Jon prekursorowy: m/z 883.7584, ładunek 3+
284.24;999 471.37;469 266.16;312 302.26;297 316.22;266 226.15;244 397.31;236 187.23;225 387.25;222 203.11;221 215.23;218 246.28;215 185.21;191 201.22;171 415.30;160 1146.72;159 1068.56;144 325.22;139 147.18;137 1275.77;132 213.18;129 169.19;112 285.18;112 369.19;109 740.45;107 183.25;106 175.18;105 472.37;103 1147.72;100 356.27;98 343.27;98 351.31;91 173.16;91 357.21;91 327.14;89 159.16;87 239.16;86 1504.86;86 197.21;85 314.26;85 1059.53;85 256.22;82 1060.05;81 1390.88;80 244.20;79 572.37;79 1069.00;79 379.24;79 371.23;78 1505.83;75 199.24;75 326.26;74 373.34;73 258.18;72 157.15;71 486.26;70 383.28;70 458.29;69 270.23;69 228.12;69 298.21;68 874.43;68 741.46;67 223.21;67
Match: LSTLVGTDDNENDESYRPATPQVK, probability 0.99
Calculated mass: 2648.2566 Da
Intensity explained: 47%
Bonds covered: 13 of 23
Protein's organism: Apis mellifera
Precursor neutral mass: 2648.253 Da
Assignments: 147.18 = y1, 173.16 = a2, 183.25 = b2-H2O, 201.22 = b2, 246.28 = y2, 284.24 = b3-H2O, 302.26 = b3, 356.27 = y3-H2O, 397.31 = b4-H2O, 415.30 = b4, 471.37 = y4, 472.37 = y4 isotope, 572.37 = y5, 740.45 = y7, 741.46 = y7 isotope, 1059.53 = y9 or y19-H2O 2+, 1068.56 = y19 2+, 1146.72 = y10, 1147.72 = y10 isotope, 1275.77 = y11, 1390.88 = y12, 1504.86 = y13, 1505.83 = y13 isotope

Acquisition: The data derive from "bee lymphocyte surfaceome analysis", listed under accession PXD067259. The biological material was derived from Apis mellifera. Sample details: material: hemocytes; extract: cell-surface tryptic shaving peptides. Proteolytic enzyme: trypsin. Tandem mass spectra were obtained on Orbitrap Exploris 240 by means of HCD fragmentation. Low-resolution MS/MS; allow 0.5 m/z on fragment masses.